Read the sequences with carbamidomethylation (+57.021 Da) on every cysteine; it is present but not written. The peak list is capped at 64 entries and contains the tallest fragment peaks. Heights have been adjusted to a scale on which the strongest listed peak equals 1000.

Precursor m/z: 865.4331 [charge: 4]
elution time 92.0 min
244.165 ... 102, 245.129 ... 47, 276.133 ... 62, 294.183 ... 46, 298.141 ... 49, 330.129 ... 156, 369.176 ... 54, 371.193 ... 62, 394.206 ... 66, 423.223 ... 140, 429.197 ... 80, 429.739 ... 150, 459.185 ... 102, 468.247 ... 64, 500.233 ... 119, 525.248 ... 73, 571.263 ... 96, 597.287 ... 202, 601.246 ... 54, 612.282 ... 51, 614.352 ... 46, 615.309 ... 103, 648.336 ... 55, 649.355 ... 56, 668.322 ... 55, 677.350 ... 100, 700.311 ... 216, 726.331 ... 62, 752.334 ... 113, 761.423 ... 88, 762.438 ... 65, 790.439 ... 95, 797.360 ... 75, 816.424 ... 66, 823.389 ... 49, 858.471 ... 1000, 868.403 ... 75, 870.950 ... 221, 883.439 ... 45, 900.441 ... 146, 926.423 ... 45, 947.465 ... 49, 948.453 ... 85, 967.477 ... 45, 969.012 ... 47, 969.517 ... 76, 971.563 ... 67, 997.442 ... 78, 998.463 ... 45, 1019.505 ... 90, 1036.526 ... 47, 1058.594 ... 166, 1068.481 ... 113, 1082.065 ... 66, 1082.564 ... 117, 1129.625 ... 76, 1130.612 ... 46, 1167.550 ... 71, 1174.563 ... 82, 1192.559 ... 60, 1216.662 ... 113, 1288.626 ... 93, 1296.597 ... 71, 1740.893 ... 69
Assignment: AEEVAAEPEAAVEPEPVPAGPAMSASIPFLEQPK (firm, 99%)
Molecular formula: C154H240N36O52S
Calculated monoisotopic mass: 3457.6963 Da
Matched intensity: 70%
Bond coverage: 21 of 33
Residues the ladder does not order: A1-E3, P14-E15, P16-V17, P18-M23, L30-Q32, P33-K34
Explained peaks: 244.165: y(2), 245.129: PF internal, 294.183: PVP internal, 298.141: AEP internal, 330.129: b(3), 369.176: AAEP internal, 371.193: LEQ internal, 394.206: PAGPA internal, 423.223: PEPV internal, 429.197: b(4), 429.739: y(7)²⁺, 468.247: LEQP internal, 500.233: b(5), 525.248: PAGPAM internal, 571.263: b(6), 597.287: PEAAVE internal, 614.352: y(5), 615.309: PFLEQ internal, 700.311: b(7), 761.423: y(6), 797.360: b(8), 858.471: y(7), 870.950: y(17)²⁺, 926.423: b(9), 969.012: y(19)²⁺, 969.517: y(19)²⁺ 13C, 971.563: y(8), 997.442: b(10), 1058.594: y(9), 1068.481: b(11), 1082.065: y(21)²⁺, 1082.564: y(21)²⁺ 13C, 1129.625: y(10), 1167.550: b(12), 1216.662: y(11), 1296.597: b(13), 1740.893: y(17)

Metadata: Species of origin: Ectocarpus siliculosus. Sample conditions: strain: Ec32; material: histones from isolated nuclei; extract: acid-extracted histones, SDS-PAGE gel band, protease digest. Enzyme used for proteolysis: trypsin. Mass spectrometer: Q Exactive HF-X. Fragmentation method: HCD.